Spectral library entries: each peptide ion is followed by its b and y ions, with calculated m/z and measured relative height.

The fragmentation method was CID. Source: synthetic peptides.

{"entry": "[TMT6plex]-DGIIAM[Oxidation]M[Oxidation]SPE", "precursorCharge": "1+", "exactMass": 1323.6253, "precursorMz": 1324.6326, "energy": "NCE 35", "mass": [1177.5795,1080.5267,993.4946,980.4427,923.4213,846.4592,810.3372,699.4238,697.2531,628.3867,515.3027,402.2186], "abundance": [11,100,33,18,2,63,5,100,4,86,46,11], "ion": ["b9","b8","b7","y9","y8","b6","y7","b5","y6","b4","b3","b2"]}

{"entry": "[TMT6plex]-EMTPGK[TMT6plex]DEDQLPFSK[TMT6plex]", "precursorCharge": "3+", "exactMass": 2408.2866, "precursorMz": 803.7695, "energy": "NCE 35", "mass": [1461.7296,1307.6681,1192.6411,1063.5985,1026.0479,1017.5164,974.0003,960.5276,948.5716,910.0037,900.4661,861.4774,851.9398,832.9666,820.5130,795.3977,745.3752,731.3684,707.4290,673.8550,610.3762,609.3337,591.3010,551.8202,490.2533,463.3078,376.2757,359.2128,354.2181], "abundance": [1,3,11,6,10,2,3,5,23,18,2,1,49,2,5,23,2,100,58,11,22,25,13,5,5,7,6,6,1], "ion": ["b9","y9","y8","y7","y14++","b14++","b13++","y13++","y6","y12++","b12++","y11++","b11++","y10++","y5","b10++","b5","b9++","y4","b8++","y3","b7++","b3","b6++","b2","y2","y1","b1","y4++"]}

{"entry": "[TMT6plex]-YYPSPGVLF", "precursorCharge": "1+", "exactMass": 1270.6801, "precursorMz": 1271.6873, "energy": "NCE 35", "mass": [1106.6084,993.5243,894.4559,879.4611,837.4344,740.3817,716.3978,653.3496,619.3450,556.2969,532.3130,393.2336], "abundance": [100,90,24,34,1,58,22,5,2,68,22,16], "ion": ["b8","b7","b6","y8","b5","b4","y7","b3","y6","b2","y5","b1"]}

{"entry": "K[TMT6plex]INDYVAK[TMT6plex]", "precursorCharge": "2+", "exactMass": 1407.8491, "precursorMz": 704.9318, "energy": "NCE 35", "mass": [1051.5985,1033.5880,962.5508,938.5145,863.4824,824.4716,709.4446,585.3922,546.3813,526.3029,517.2976,471.3492,469.7609,447.3128,432.2448,412.7394,376.2757], "abundance": [29,100,3,23,28,96,1,81,55,3,30,5,1,2,2,2,78], "ion": ["y7","b7","b6","y6","b5","y5","y4","b3","y3","y7++","b7++","b2","y6++","y2","b5++","y5++","y1"]}

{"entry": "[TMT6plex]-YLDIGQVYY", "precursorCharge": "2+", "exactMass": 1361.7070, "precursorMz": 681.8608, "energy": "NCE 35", "mass": [1181.6404,1018.5771,919.5087,857.4039,791.4501,742.3770,734.4286,629.2930,621.3445,506.3176,444.2129,345.1445], "abundance": [4,100,36,2,2,2,11,8,6,4,9,55], "ion": ["b8","b7","b6","y7","b5","y6","b4","y5","b3","b2","y3","y2"]}

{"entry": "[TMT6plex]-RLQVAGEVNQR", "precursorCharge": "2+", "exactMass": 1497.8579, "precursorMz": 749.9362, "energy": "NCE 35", "mass": [1324.7534,1196.6949,1113.6011,1082.6520,1000.5170,983.5836,872.4584,854.5410,797.5195,773.3900,726.4824,702.3529,662.8804,645.3315,627.4139,598.8511,557.3042,541.8296,516.2889,500.7621,499.3554,492.2954,436.7329,427.7741,417.2205,399.2634,387.1987,386.2713,323.1694,303.1775], "abundance": [41,21,62,15,16,90,16,11,12,21,12,21,52,4,18,25,1,7,100,3,12,18,1,4,5,1,4,25,3,4], "ion": ["b10","b9","y10","b8","y9","b7","y8","b6","b5","y7","b4","y6","b10++","y5","b3","b9++","y10++","b8++","y4","y9++","b2","b7++","y8++","b6++","y3","b5++","y7++","b1","y5++","y2"]}

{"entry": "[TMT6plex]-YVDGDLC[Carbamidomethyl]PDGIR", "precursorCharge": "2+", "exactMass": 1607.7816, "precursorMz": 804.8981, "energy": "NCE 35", "mass": [1434.6772,1264.5718,1216.5626,1117.4943,1052.4921,1002.4673,892.4614,830.4189,779.3773,717.3348,608.7850,607.3289,557.3042,492.3019,473.2266,393.2336,345.2245], "abundance": [5,80,15,20,25,85,10,75,75,10,15,100,10,15,5,15,65], "ion": ["b11","b9","y11","y10","b7","y9","b6","y7","b5","y6","y11++","b3","y5","b2","y8++","b1","y3"]}

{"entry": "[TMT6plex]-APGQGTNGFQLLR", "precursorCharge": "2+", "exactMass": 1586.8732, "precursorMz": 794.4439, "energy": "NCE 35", "mass": [1413.7688,1300.6847,1287.6804,1190.6277,1187.6007,1133.6062,1059.5421,1005.5476,948.5261,912.4736,855.4522,847.4785,741.4092,733.4355,676.4141,644.3439,640.3616,583.3401,567.3067,529.3456,455.2816,401.2871,398.2601,301.2073,288.2030], "abundance": [9,5,100,6,7,3,7,14,4,4,5,6,5,8,3,59,4,10,1,5,3,3,1,45,2], "ion": ["b12","b11","y12","y11","b10","y10","b9","y9","y8","b8","b7","y7","b6","y6","y5","y12++","b5","b4","y10++","y4","b3","y3","b2","b1","y2"]}